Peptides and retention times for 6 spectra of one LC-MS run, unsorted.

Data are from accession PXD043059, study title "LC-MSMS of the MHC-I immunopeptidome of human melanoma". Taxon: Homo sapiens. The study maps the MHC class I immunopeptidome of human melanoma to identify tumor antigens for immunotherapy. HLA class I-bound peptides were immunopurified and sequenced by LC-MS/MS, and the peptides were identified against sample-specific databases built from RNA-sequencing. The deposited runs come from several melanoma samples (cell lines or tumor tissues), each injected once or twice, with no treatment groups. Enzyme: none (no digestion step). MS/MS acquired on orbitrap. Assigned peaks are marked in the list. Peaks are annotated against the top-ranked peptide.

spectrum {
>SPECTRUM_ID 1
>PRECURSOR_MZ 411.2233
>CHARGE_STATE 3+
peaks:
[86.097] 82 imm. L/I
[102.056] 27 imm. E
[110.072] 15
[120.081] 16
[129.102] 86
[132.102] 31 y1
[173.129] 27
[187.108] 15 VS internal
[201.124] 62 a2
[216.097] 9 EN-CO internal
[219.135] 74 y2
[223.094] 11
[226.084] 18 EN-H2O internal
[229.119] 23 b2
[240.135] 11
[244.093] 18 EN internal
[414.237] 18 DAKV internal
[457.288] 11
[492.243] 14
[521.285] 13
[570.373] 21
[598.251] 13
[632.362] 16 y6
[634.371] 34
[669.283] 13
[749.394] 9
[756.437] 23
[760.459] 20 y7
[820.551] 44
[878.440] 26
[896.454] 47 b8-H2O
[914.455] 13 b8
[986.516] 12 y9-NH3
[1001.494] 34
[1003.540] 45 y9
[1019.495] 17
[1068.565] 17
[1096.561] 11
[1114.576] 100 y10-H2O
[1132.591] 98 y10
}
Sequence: VENEKDAKVSI (very high)
RT (min): 35.1

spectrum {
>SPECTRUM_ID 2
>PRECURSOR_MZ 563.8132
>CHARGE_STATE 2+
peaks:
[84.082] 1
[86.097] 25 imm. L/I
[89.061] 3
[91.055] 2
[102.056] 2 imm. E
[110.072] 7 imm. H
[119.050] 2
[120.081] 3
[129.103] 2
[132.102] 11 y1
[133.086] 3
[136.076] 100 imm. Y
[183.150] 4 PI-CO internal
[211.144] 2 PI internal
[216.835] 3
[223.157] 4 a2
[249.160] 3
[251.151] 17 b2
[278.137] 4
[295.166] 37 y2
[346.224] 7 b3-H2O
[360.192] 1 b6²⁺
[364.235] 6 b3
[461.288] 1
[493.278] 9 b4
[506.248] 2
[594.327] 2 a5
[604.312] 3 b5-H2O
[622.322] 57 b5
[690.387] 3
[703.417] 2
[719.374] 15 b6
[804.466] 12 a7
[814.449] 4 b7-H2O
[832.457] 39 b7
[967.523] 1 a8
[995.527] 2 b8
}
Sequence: HLLEEPIYL (very high)
RT (min): 82.6

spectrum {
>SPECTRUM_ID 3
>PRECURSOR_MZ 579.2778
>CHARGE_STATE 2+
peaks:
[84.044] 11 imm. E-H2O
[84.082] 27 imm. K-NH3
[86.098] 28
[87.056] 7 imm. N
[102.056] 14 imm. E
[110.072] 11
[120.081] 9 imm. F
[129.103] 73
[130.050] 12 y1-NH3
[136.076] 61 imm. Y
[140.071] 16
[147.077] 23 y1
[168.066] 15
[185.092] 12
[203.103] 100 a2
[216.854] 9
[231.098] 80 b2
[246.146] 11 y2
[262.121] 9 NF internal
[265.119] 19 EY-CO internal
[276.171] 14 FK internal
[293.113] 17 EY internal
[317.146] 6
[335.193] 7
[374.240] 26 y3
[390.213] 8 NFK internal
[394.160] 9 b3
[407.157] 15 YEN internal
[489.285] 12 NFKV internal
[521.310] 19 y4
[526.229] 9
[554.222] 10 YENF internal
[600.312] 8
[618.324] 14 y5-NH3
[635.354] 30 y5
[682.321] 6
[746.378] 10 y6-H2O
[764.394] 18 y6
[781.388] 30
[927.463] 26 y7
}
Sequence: TEYENFKVQ (very high)
RT (min): 48.3

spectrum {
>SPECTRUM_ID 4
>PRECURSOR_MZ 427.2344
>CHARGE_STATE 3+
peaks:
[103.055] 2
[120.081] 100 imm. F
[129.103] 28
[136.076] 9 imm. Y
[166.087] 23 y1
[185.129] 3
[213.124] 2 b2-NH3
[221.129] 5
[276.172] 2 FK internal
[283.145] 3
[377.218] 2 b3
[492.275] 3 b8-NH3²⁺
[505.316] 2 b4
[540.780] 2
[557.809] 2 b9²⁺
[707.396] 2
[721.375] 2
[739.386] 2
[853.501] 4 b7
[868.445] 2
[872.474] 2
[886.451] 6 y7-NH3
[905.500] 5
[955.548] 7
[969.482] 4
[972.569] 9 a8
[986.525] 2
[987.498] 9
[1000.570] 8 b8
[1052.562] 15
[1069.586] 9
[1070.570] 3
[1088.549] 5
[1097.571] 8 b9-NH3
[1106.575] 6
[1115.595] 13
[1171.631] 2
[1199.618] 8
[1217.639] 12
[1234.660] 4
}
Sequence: KTFKGKYFNF (very high)
RT (min): 52.0

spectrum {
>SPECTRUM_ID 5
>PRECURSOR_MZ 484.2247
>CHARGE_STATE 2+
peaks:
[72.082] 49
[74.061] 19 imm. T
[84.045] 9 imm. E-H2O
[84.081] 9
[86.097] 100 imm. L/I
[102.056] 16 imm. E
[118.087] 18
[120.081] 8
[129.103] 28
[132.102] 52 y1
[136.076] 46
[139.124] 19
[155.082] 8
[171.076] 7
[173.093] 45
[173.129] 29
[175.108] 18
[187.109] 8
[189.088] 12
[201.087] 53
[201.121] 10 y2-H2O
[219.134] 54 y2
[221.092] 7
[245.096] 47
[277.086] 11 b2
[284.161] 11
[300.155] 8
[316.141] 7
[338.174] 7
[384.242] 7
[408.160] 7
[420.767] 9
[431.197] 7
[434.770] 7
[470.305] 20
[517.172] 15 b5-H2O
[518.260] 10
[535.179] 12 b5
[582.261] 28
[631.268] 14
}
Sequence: M(+15.99)ENGSITSI (very high)
RT (min): 53.1

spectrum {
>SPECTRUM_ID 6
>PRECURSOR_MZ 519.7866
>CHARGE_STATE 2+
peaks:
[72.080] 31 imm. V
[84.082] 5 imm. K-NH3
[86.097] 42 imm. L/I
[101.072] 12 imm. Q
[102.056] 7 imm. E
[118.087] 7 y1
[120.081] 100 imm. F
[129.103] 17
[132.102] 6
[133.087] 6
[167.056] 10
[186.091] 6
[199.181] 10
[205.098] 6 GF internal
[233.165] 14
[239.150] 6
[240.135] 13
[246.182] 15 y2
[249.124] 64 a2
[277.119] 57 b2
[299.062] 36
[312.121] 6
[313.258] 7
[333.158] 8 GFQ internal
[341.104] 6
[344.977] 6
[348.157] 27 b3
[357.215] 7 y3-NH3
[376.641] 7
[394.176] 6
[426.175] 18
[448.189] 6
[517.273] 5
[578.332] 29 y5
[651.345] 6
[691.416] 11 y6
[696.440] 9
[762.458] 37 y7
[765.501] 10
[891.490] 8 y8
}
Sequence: FEAIGFQKV (very high)
RT (min): 68.2